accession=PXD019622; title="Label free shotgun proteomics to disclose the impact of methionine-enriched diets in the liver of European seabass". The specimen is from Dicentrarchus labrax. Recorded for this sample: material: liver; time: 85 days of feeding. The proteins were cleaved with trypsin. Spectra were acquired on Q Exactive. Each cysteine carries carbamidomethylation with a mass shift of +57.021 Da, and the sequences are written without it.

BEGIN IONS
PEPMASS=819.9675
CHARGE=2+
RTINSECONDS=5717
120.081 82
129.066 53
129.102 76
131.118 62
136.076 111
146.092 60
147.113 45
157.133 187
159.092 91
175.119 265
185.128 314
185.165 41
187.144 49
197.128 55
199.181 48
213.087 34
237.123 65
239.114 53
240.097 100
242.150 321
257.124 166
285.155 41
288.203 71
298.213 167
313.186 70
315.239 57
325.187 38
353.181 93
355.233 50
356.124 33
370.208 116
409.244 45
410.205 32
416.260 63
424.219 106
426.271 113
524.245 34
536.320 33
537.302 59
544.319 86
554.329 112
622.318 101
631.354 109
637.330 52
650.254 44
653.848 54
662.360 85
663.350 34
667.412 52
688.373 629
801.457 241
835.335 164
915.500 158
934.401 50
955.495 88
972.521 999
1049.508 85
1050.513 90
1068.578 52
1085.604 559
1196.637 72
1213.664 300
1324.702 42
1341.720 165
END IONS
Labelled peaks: 175.119 y1+ +R, 288.203 y2+ +I, 416.260 y3+ +Q, 544.319 y4+ +Q, 631.354 y5+ +S, 688.373 y6+ +G, 801.457 y7+ +L, 915.500 y8+ +N, 972.521 y9+ +G, 1085.604 y10+ +L, 1213.664 y11+ +Q, 1341.720 y12+ +Q, 185.128 b2+ +AL, 298.213 b3+ +I, 426.271 b4+ +Q, 554.329 b5+ +Q, 667.412 b6+ +L, 955.495 y9-NH3+, 1068.578 y10-NH3+, 1196.637 y11-NH3+, 1324.702 y12-NH3+, 662.360 y12-H2O++, 409.244 b4-NH3+, 536.320 b5-H2O+, 537.302 b5-NH3+, 157.133 a2+, 242.150 internal IQ, 257.124 internal QQ, 285.155 internal LGN, 355.233 internal LIQ, 370.208 internal IQQ
Peptide candidates:
  ALIQQLGNLGSQQIR (0.99)
Molecular formula: C70H123N23O22 | Precursor error: -0.5 ppm | Bond coverage: 13 of 14 | Precursor neutral mass: 1637.920 Da